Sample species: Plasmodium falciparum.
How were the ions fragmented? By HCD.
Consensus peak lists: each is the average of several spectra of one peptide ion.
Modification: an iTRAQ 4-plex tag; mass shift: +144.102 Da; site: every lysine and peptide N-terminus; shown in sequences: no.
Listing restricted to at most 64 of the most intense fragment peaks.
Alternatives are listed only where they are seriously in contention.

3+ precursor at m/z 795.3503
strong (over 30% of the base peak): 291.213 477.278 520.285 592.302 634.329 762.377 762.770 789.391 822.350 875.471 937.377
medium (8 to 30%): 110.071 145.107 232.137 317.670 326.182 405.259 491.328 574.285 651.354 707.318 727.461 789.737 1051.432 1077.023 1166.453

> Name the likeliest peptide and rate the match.
IFDNQLNDNDNDDDDGEK, probability 0.99

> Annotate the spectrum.
145.107 -> cleaved tag, 291.213 -> y1, 405.259 -> b2, 477.278 -> y3, 520.285 -> b3, 574.285 -> y4-H2O, 592.302 -> y4, 634.329 -> b4, 707.318 -> y5, 762.377 -> b5, 822.350 -> y6, 875.471 -> b6, 937.377 -> y7, 1051.432 -> y8, 1166.453 -> y9

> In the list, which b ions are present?
b2, b3, b4, b5 and b6.

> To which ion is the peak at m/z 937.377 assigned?
m/z 937.377, ion y7, the last 7 residues (DDDDGEK), charge 1+.

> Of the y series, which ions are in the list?
y1, y3, y4, y5, y6, y7, y8 and y9.